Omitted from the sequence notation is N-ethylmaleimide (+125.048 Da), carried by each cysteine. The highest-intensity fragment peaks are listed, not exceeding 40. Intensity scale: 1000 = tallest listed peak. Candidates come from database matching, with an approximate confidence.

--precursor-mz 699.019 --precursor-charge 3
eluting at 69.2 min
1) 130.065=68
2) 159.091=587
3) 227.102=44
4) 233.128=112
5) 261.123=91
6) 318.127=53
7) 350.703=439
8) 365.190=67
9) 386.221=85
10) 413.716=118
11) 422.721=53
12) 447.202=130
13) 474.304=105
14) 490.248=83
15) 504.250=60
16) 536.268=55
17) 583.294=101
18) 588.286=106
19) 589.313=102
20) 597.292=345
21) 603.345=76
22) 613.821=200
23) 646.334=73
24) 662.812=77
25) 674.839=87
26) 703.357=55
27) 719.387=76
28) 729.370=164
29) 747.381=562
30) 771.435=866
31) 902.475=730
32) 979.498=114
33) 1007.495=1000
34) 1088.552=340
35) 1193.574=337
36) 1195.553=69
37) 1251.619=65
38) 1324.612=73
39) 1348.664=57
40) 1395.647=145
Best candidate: RTTMVGTPYWMAPEVVTR 99%
Chemical formula: C93H147N25O26S2
Cleavages seen: 11 of 17
Order not shown by the fragments: R1-M4, V15-R18
Ion assignments: imm W at 159.091; int(PE) at 227.102; int(PY-CO) at 233.128; int(PY) at 261.123; int(WM) at 318.127; y6^2+ at 350.703; b7-H2O^2+ at 365.190; y7^2+ at 386.221; b8-H2O^2+ at 413.716; b8^2+ at 422.721; int(PYW) at 447.202; y4 at 474.304; b4 at 490.248; b9^2+ at 504.250; y9-NH3^2+ at 536.268; b10-H2O^2+ at 588.286; b5 at 589.313; b10^2+ at 597.292; y5 at 603.345; b6 at 646.334; b11^2+ at 662.812; y11^2+ at 674.839; a7 at 719.387; b7-H2O at 729.370; b7 at 747.381; y7 at 771.435; y8 at 902.475; a9 at 979.498; b9 at 1007.495; y9 at 1088.552; b10 at 1193.574; y10 at 1251.619; b11 at 1324.612; y11 at 1348.664; b12 at 1395.647

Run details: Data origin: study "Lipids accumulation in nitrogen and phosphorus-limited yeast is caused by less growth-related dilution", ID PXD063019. Organisms in this study: Yarrowia lipolytica and Rhodotorula toruloides. Recorded for this sample: strain: IFO0880; material: cells; method: label-free data-dependent acquisition, Orbitrap Fusion Lumos. Protease for the digest: trypsin. The data were collected using HCD fragmentation.